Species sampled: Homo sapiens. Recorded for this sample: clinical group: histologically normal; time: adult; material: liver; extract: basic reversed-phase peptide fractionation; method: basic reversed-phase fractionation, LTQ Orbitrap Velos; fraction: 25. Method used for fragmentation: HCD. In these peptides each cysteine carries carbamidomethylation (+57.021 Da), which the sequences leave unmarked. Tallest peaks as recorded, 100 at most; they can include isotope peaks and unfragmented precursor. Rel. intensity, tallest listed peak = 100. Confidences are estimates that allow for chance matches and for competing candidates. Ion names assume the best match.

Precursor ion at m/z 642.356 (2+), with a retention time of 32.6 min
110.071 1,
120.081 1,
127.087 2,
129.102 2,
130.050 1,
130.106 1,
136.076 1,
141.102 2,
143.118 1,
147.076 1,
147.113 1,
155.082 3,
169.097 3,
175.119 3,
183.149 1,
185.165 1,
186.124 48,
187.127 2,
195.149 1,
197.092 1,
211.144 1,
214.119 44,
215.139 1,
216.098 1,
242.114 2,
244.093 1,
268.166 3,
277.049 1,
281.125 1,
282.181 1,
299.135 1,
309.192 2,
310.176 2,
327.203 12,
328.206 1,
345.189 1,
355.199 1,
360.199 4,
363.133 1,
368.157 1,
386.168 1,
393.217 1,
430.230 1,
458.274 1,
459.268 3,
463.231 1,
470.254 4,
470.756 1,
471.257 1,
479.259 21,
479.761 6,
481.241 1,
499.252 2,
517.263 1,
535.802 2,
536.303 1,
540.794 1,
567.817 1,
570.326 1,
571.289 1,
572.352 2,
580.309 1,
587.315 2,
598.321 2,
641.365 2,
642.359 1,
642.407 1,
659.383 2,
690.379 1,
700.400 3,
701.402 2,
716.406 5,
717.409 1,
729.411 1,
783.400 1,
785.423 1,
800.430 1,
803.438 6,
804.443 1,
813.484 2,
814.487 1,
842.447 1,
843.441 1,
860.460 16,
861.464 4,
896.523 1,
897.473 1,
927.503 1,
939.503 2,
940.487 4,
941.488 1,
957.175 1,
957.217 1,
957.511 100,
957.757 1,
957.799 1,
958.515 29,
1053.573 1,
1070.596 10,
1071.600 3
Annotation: 957.51 y10, 186.12 a2, 214.12 b2, 958.52 y10+i, 479.26 y10(2+), 860.46 y9, 327.20 b3, 1070.60 y11, 803.44 y8, 479.76 y10(2+)+i, 716.41 y7, 940.49 y10-NH3, 470.25 y10-H2O(2+), 861.46 y9+i, 360.20 y3, 1071.60 y11+i, 155.08 int. PG, 175.12 y1, 268.17 int. LPG, 459.27 y4, 939.50 y10-H2O, 535.80 y11(2+), 127.09 int. PG-CO, 310.18 b3-NH3, 309.19 b3-H2O, 242.11 int. PGS, 659.38 y6, 499.25 int. PGSGSL, 187.13 a2+i, 572.35 y5, 804.44 y8+i, 183.15 int. LP-CO, 328.21 b3+i, 471.26 y10-H2O(2+)+2i, 299.14 int. PGSG, 470.76 y10-H2O(2+)+i, 842.45 y9-H2O, 941.49 y10-NH3+i, 386.17 int. PGSGS, 717.41 y7+i, 211.14 int. LP, 642.36 parent(2+), 197.09 b2-NH3, 536.30 y11(2+)+i, 393.22 y8-H2O(2+), 355.20 int. LPGS, 1053.57 y11-NH3, 785.42 y8-H2O
What it could be:
- NVLPGSGSLVGQR: 0.99
Mods: none
Chemical formula: C54H94N18O18
Theoretical neutral mass: 1282.6993 Da
Explained intensity: 89%
Cleavages seen: 10 of 12
Protein: Cytosolic 10-formyltetrahydrofolate dehydrogenase (ALDH1L1, O75891)
Residues: 624-636
Protein's organism: Homo sapiens
Order not shown by the fragments: N1-V2, G11-Q12